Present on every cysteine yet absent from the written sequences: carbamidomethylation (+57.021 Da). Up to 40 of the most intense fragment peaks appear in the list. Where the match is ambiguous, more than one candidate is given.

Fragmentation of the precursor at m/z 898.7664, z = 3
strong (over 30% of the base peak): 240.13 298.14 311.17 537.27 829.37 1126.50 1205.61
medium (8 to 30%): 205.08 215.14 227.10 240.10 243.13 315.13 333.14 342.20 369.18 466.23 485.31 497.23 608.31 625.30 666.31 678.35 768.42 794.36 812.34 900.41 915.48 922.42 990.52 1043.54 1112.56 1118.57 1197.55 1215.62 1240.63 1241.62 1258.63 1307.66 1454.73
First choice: LSIK[+43.0058]EATEQSQPAAAPEAPAAEQQGE (long shot, 35%); none of these (likely, 65%)
Peak labels: 205.08 y2; 227.10 internal PE; 240.13 internal PAA; 298.14 internal APE; 311.17 internal PAAA; 315.13 y3-H2O; 333.14 y3; 369.18 internal AAPE; 466.23 internal PEAPA; 485.31 b4; 497.23 internal PAAEQ; 537.27 internal PAAAPE; 625.30 internal PAAEQQ; 678.35 b12++; 768.42 b7-H2O; 812.34 y8-NH3; 829.37 y8; 900.41 y9; 915.48 b8; 1043.54 b9; 1112.56 b10-H2O; 1126.50 y11; 1240.63 b11-H2O; 1258.63 b11

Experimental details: This sample is of Enterobacter cloacae origin. Recorded for this sample: strain: ATCC 23355; material: cell lysate; extract: streptavidin enrichment of click-labelled proteins. The proteins were cleaved with trypsin. Acquired on Q Exactive Plus. Fragment m/z values are singly charged equivalents where a charge could be assigned, and as recorded otherwise.